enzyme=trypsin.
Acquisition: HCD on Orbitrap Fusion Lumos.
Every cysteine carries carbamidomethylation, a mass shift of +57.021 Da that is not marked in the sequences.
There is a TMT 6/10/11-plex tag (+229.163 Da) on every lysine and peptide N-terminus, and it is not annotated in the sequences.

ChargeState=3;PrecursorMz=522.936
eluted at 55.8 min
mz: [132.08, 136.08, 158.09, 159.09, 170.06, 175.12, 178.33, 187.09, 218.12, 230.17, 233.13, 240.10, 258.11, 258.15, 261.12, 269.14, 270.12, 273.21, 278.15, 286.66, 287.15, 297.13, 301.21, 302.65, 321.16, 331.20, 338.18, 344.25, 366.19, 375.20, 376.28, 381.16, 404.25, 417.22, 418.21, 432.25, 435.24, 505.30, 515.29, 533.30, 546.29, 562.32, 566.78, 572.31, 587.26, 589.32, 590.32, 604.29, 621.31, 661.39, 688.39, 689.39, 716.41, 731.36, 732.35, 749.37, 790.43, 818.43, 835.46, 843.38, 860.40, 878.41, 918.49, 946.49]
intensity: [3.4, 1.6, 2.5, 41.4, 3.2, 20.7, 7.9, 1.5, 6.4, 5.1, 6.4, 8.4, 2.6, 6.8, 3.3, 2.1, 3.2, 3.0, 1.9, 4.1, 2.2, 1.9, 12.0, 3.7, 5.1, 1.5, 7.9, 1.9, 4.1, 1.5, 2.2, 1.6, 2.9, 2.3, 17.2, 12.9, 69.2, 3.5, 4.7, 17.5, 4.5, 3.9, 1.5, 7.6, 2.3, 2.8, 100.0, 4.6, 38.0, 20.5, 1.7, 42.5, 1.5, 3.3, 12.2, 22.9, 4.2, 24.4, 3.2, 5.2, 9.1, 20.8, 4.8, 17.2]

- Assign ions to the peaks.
  136.08 -> imm(Y) | 158.09 -> y(1)-NH3 | 159.09 -> imm(W) | 175.12 -> y(1) | 218.12 -> y(3)++ | 230.17 -> intact tag | 233.13 -> internal PY-CO | 240.10 -> internal EQ-H2O | 258.11 -> internal EQ | 258.15 -> internal TGV | 261.12 -> internal PY | 273.21 -> a(1) | 301.21 -> b(1) | 302.65 -> y(4)-NH3++ | 321.16 -> y(2)-NH3 | 338.18 -> y(2) | 404.25 -> a(2) | 417.22 -> y(3)-H2O | 418.21 -> y(3)-NH3 | 432.25 -> b(2) | 435.24 -> y(3) | 505.30 -> a(3) | 515.29 -> b(3)-H2O | 533.30 -> b(3) | 562.32 -> a(4) | 572.31 -> b(4)-H2O | 590.32 -> b(4) | 604.29 -> y(4)-NH3 | 621.31 -> y(4) | 661.39 -> a(5) | 689.39 -> b(5) | 732.35 -> y(5)-NH3 | 749.37 -> y(5) | 790.43 -> a(6) | 818.43 -> b(6) | 860.40 -> y(6)-H2O | 878.41 -> y(6) | 918.49 -> a(7) | 946.49 -> b(7)

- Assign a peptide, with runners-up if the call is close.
  AMTGVEQWPYR
P(correct): 99%
Next best: none in contention